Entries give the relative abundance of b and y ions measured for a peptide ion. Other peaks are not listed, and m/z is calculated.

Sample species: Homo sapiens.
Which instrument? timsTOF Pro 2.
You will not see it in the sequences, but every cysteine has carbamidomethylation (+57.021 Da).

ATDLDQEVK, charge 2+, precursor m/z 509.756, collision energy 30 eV
246.181 , 579 = y(2)
288.119 , 549 = b(3)
375.224 , 490 = y(3)
503.282 , 659 = y(4)
516.230 , 270 = b(5)
618.309 , 999 = y(5)
731.393 , 579 = y(6)
846.420 , 839 = y(7)
947.468 , 569 = y(8)

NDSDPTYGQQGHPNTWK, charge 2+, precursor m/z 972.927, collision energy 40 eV
432.136 , 963 = b(4)
434.240 , 654 = y(3)
645.336 , 999 = y(5)
839.416 , 254 = y(7)
967.474 , 545 = y(8)
1152.554 , 418 = y(10)

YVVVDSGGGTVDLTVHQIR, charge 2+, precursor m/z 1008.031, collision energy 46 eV
263.139 , 266 = b(2)
288.203 , 414 = y(2)
362.207 , 999 = b(3)
416.262 , 106 = y(3)
461.276 , 255 = b(4)
553.320 , 446 = y(4)
576.303 , 276 = b(5)
652.389 , 223 = y(5)
753.437 , 234 = y(6)
834.399 , 287 = b(9)
866.521 , 234 = y(7)
935.447 , 276 = b(10)
981.548 , 255 = y(8)
1080.616 , 308 = y(9)
1149.542 , 606 = b(12)
1238.685 , 425 = y(11)
1295.707 , 733 = y(12)

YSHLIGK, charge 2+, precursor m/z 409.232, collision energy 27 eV
204.134 , 127 = y(2)
251.103 , 134 = b(2)
317.218 , 305 = y(3)
388.162 , 910 = b(3)
430.302 , 668 = y(4)
501.246 , 318 = b(4)
567.361 , 235 = y(5)
614.330 , 267 = b(5)
654.393 , 999 = y(6)
671.351 , 210 = b(6)

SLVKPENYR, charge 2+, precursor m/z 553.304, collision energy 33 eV
452.225 , 254 = y(3)
525.340 , 232 = b(5)
581.268 , 162 = y(4)
678.321 , 999 = y(5)
806.416 , 227 = y(6)
905.484 , 59 = y(7)
1018.568 , 157 = y(8)

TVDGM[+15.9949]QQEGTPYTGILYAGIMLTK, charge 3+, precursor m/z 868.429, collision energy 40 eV
201.123 , 316 = b(2)
248.160 , 101 = y(2)
361.245 , 436 = y(3)
492.285 , 341 = y(4)
505.291 , 228 = y(9)^2
605.369 , 63 = y(5)
648.266 , 190 = b(6)
662.391 , 164 = y(6)
733.428 , 506 = y(7)
770.926 , 999 = y(14)^2
776.324 , 70 = b(7)
896.491 , 436 = y(8)
905.367 , 139 = b(8)
1009.575 , 272 = y(9)
1063.436 , 190 = b(10)
1122.659 , 164 = y(10)
1160.489 , 139 = b(11)
1179.681 , 145 = y(11)

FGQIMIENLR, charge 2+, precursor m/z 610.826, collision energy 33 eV
205.097 , 88 = b(2)
288.203 , 119 = y(2)
333.156 , 434 = b(3)
402.246 , 117 = y(3)
446.240 , 84 = b(4)
531.289 , 649 = y(4)
577.280 , 58 = b(5)
644.373 , 782 = y(5)
775.413 , 999 = y(6)
888.497 , 540 = y(7)
1016.556 , 92 = y(8)
1073.577 , 82 = y(9)

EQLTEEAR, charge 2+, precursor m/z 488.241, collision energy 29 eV
246.156 , 209 = y(2)
258.108 , 175 = b(2)
371.193 , 153 = b(3)
375.199 , 57 = y(3)
504.241 , 397 = y(4)
605.289 , 999 = y(5)
718.373 , 759 = y(6)
846.432 , 113 = y(7)

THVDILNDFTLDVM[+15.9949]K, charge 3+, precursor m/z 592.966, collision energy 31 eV
239.114 , 192 = b(2)
294.148 , 230 = y(2)
338.182 , 285 = b(3)
340.192 , 440 = b(6)^2
393.217 , 484 = y(3)
453.209 , 502 = b(4)
454.727 , 230 = b(8)^2
508.244 , 242 = y(4)
528.261 , 366 = b(9)^2
566.293 , 999 = b(5)
578.785 , 279 = b(10)^2
621.328 , 416 = y(5)
635.327 , 279 = b(11)^2
679.377 , 620 = b(6)
692.841 , 298 = b(12)^2
722.375 , 583 = y(6)
793.420 , 149 = b(7)
869.444 , 74 = y(7)
908.447 , 298 = b(8)
984.471 , 261 = y(8)
1211.598 , 149 = y(10)

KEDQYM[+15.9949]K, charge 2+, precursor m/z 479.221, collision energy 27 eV
294.148 , 816 = y(2)
373.172 , 866 = b(3)
457.212 , 366 = y(3)
501.230 , 782 = b(4)
664.294 , 682 = b(5)
700.297 , 999 = y(5)
811.329 , 749 = b(6)
829.340 , 733 = y(6)

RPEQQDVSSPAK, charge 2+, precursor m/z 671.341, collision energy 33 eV
315.203 , 999 = y(3)
402.235 , 587 = y(4)
489.267 , 137 = y(5)
588.335 , 575 = y(6)
639.321 , 512 = b(5)
754.348 , 125 = b(6)
940.448 , 325 = b(8)
1027.480 , 487 = b(9)
1195.570 , 125 = b(11)